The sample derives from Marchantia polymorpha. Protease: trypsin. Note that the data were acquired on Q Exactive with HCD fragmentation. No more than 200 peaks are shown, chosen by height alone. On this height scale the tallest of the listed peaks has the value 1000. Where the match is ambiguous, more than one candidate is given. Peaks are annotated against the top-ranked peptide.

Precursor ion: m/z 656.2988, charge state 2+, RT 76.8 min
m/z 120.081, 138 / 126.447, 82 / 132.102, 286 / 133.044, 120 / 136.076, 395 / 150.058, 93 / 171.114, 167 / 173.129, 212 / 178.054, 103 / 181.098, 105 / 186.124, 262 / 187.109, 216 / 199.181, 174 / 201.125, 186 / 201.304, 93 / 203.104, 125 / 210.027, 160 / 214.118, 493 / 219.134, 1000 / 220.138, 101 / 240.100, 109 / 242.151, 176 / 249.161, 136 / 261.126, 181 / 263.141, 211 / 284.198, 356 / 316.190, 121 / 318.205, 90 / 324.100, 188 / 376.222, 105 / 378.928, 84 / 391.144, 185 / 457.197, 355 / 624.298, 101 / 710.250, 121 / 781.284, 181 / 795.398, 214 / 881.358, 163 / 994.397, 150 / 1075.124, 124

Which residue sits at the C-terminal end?
It is leucine or isoleucine (L/I).

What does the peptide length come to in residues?
A total of 11 residues.

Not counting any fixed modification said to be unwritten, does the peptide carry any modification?
Yes, it is modified: carbamidomethylation on C2.

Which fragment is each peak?
132.102 -> y1 +L | 219.134 -> y2 +S | 318.205 -> y3 +V | 324.100 -> b2 +YC(+57.02) | 710.250 -> b5 +EQE | 781.284 -> b6 +A | 994.397 -> b8 +VN | 201.125 -> y2-H2O | 133.044 -> imm. C(cam) | 136.076 -> imm. Y | 220.138 -> y2 13C

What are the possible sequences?
* YC(+57.02)EQEAVNVSL (99%)

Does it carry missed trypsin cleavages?
It has none.

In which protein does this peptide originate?
carbonic anhydrase (AXG93_1865s1160, A0A176WG83), residues 297 to 307.

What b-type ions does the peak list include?
b2, b5, b6 and b8.